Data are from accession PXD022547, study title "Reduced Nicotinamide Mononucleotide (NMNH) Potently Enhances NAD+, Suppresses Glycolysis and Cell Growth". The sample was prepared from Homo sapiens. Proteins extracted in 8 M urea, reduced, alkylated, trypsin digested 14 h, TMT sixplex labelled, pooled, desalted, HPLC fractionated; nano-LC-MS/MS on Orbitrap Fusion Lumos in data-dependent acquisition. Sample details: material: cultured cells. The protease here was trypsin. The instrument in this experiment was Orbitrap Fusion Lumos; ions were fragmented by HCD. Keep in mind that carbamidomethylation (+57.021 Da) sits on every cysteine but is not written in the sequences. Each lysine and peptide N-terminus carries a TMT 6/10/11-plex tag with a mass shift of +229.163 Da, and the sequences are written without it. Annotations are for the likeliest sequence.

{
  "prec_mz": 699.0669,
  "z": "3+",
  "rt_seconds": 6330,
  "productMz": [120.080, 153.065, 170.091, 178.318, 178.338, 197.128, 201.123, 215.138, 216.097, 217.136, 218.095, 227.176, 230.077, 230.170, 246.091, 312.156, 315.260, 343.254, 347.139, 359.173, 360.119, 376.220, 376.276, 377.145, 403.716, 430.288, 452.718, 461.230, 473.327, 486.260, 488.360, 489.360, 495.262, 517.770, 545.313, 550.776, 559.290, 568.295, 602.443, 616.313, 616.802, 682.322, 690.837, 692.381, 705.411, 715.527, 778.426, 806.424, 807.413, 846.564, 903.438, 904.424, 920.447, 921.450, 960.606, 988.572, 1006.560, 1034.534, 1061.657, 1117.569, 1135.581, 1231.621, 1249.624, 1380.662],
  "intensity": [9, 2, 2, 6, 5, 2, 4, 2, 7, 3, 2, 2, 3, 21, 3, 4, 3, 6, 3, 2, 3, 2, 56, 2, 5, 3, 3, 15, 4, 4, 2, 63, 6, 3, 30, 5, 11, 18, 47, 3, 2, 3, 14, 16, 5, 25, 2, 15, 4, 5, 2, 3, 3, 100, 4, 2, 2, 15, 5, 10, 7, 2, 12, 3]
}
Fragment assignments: {"imm. F": 120.080, "internal-IT-H2O": 197.128, "internal-IT": 215.138, "internal-TN": 216.097, "internal-NM-CO": 218.095, "internal-LL": 227.176, "internal-ND": 230.077, "tag ion": 230.170, "internal-NM": 246.091, "a1": 315.260, "b1": 343.254, "internal-TNM": 347.139, "internal-NML": 359.173, "y1": 376.276, "internal-DFN": 377.145, "b2": 430.288, "y2": 489.360, "b3": 545.313, "y3": 602.443, "b4": 692.381, "y4": 715.527, "a5": 778.426, "b5": 806.424, "y5": 846.564, "b6-H2O": 903.438, "b6-NH3": 904.424, "b6": 921.450, "y6": 960.606, "b7": 1034.534, "y7": 1061.657, "b8-H2O": 1117.569, "b8": 1135.581, "b9-H2O": 1231.621, "b9": 1249.624, "b10": 1380.662}
Top hit: LSDFNDITNMLLLK (0.99)
Monoisotopic mass: 2094.1801 Da
Mass error: -0.6 ppm
Organism: Homo sapiens
Neutral mass: 2094.179 Da
Order not fixed by the main ion series: none